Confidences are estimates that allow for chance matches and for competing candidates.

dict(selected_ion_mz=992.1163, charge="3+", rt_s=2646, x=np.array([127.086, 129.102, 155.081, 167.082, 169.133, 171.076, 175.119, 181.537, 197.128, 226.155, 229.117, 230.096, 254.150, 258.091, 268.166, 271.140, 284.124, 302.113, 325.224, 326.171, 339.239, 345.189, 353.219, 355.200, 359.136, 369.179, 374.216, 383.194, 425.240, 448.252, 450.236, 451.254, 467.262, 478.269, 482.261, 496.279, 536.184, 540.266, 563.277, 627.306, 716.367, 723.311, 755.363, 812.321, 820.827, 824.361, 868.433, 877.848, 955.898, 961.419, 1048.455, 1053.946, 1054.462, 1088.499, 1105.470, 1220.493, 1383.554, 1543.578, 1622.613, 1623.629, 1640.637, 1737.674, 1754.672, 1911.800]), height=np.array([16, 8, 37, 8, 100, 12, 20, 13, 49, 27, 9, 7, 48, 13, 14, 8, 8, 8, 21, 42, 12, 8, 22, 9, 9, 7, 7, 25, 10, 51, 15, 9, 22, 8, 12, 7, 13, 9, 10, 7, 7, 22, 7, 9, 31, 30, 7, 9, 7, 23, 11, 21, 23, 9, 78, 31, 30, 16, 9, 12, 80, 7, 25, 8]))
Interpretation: IGPVEVDSAPVGVNPC(cam)YDGSHTC(cam)DTTAR [high, 99%]
PTMs: carbamidomethylation on C16 and carbamidomethylation on C23 | Calculated monoisotopic mass: 2973.3233 Da | Precursor error: +1.3 ppm | Backbone bonds with an ion: 17 of 27 | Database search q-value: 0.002 | Specificity: one end was not made by the enzyme | Order not shown by the fragments: I1-P3, V4-E5, V6-A9, P10-V11, G12-V13, T25-A27
Explained peaks: 127.086 = internal GP-CO; 155.081 = internal GP; 169.133 = internal PV-CO; 175.119 = y1; 197.128 = internal PV; 229.117 = internal VE; 230.096 = internal PC(cam)-CO; 254.150 = internal GPV; 258.091 = internal PC(cam); 268.166 = b3; 271.140 = internal GVN; 326.171 = internal PVE; 353.219 = internal PVGV; 355.200 = internal SAPV; 383.194 = internal GPVE; 425.240 = internal PVEV; 448.252 = y4; 467.262 = internal PVGVN; 478.269 = b5-H2O; 496.279 = b5; 536.184 = internal PC(cam)YD; 540.266 = internal PVEVD; 563.277 = y5; 723.311 = y6; 812.321 = y14-NH3++; 820.827 = y14++; 824.361 = y7; 868.433 = b9; 877.848 = y15++; 955.898 = y17++; 961.419 = y8; 1048.455 = y9; 1053.946 = y19++; 1105.470 = y10; 1220.493 = y11; 1383.554 = y12; 1543.578 = y13; 1622.613 = y14-H2O; 1623.629 = y14-NH3; 1640.637 = y14; 1737.674 = y15-NH3; 1754.672 = y15

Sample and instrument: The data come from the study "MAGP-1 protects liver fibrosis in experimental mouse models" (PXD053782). The biological material was derived from Mus musculus. Liver decellularized with NaCl then SDS and acetone wash; reduced, alkylated, PNGase F deglycosylated, digested with Lys-C and trypsin, C18 desalted; nanoLC on C18 column, Orbitrap Eclipse with FAIMS, label-free DDA with HCD. Recorded for this sample: material: liver extracellular matrix scaffold; genotype: wild type (Mfap2+/+ littermate); treatment: carbon tetrachloride (CCl4) injection; time: 8 weeks of CCl4; extract: decellularized insoluble matrix, in-solution digest. The sample was digested using trypsin. Dissociation method: HCD.